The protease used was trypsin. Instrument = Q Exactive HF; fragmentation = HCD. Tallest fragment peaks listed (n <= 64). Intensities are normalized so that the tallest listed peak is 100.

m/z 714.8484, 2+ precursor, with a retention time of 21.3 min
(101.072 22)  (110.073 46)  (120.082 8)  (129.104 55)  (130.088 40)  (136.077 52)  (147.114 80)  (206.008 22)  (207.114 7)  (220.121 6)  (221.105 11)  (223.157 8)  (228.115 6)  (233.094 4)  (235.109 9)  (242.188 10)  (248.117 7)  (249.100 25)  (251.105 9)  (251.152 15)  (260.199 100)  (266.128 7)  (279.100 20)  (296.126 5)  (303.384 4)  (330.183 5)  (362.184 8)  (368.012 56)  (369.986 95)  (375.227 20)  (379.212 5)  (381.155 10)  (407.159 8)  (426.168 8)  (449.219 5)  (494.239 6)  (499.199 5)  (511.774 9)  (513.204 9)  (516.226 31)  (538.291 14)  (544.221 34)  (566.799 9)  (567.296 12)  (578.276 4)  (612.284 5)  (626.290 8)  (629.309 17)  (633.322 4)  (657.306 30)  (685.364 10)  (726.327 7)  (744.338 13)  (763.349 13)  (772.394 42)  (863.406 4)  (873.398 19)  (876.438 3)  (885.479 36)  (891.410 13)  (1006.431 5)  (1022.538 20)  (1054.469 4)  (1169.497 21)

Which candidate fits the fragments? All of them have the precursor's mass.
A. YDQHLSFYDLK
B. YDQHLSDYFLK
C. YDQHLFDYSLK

A fits best.

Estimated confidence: probable, 90%
Peak identities: {"Q immonium": 101.072, "H immonium": 110.073, "F immonium": 120.082, "y1-H2O": 129.104, "y1-NH3": 130.088, "Y immonium": 136.077, "y1": 147.114, "int(SF-CO)": 207.114, "int(HL-CO)": 223.157, "int(SF)": 235.109, "y2-H2O": 242.188, "a2": 251.105, "int(HL)": 251.152, "y2": 260.199, "int(QH)": 266.128, "b2": 279.100, "y3": 375.227, "int(QHL)": 379.212, "int(DQH)": 381.155, "b3": 407.159, "int(FYD)": 426.168, "int(DQHL)": 494.239, "y8 2+": 511.774, "int(SFYD)": 513.204, "a4": 516.226, "y4": 538.291, "b4": 544.221, "y9-H2O 2+": 566.799, "y9-H2O 2+ isotope": 567.296, "a5": 629.309, "y10 2+": 633.322, "b5": 657.306, "y5": 685.364, "b6-H2O": 726.327, "b6": 744.338, "y6": 772.394, "b7-H2O": 873.398, "y7": 885.479, "b7": 891.410, "y8": 1022.538, "b8": 1054.469, "b9": 1169.497}